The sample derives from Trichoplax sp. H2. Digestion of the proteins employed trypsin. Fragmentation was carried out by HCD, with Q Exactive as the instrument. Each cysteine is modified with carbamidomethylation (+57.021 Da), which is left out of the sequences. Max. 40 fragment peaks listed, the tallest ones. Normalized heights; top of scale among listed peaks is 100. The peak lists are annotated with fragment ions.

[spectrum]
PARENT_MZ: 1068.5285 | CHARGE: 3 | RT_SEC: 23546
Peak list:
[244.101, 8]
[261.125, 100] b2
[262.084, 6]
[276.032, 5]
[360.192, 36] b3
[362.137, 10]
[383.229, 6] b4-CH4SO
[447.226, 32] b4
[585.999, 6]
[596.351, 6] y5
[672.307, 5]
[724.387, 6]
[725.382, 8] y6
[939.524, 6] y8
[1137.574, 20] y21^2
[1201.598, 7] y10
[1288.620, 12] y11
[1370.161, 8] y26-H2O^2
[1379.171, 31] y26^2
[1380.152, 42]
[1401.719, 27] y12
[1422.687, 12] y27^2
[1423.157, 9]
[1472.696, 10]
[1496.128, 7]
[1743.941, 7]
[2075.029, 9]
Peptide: IM(+15.99)VSPDGDVTVTNDGATILSMMTIEHQIAK
Estimated confidence: 90%
Mods: oxidation on M2
Elemental formula: C135H227N35O48S3
Error: +2.4 ppm
Share of listed intensity explained: 70%
Backbone bonds with an ion: 10 of 29
Observed mass: 3202.564 Da